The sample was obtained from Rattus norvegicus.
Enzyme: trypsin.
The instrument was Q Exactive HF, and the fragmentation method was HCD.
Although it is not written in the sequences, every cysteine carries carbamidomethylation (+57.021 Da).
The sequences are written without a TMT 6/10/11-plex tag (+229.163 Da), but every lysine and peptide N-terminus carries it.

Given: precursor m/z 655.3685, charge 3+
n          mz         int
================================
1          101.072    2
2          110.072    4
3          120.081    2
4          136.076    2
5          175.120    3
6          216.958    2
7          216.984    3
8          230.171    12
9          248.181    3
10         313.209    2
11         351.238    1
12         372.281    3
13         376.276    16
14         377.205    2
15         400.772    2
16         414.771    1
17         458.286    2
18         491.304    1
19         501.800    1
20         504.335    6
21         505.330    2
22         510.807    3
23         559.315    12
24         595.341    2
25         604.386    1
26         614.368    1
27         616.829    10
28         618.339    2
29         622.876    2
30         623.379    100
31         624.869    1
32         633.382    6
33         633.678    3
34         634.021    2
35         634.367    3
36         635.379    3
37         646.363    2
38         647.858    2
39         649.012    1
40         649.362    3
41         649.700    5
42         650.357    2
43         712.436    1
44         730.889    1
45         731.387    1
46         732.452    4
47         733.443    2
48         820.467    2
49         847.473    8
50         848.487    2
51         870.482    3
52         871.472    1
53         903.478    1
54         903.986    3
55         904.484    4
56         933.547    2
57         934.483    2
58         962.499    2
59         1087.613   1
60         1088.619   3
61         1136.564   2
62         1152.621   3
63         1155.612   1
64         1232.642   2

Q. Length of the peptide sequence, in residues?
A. The peptide has 13 residues.

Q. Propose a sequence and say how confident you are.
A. RPVFVSSN(+0.98)DVEQK, very strong, 99%

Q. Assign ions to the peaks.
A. 101.07: imm(Q) | 120.08: imm(F) | 230.17: whole tag | 376.28: y1 | 414.77: b5^2 | 458.29: b6^2 | 501.80: b7^2 | 504.34: y2 | 559.32: b8^2 | 616.83: b9^2 | 633.38: y3 | 649.36: precursor-18^3 | 649.70: precursor-17^3 | 712.44: b4-17 | 730.89: b11^2 | 731.39: b11^2 13C | 732.45: y4 | 847.47: y5 | 962.50: y6 | 1136.56: y8 | 1232.64: b9

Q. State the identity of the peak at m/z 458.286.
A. Ion: b6^2. m/z: 458.286. Corresponds to the first 6 residues (RPVFVS), charge 2+.

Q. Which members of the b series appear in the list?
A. b5, b6, b7, b8, b9 and b11.

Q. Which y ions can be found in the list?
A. y1, y2, y3, y4, y5, y6 and y8.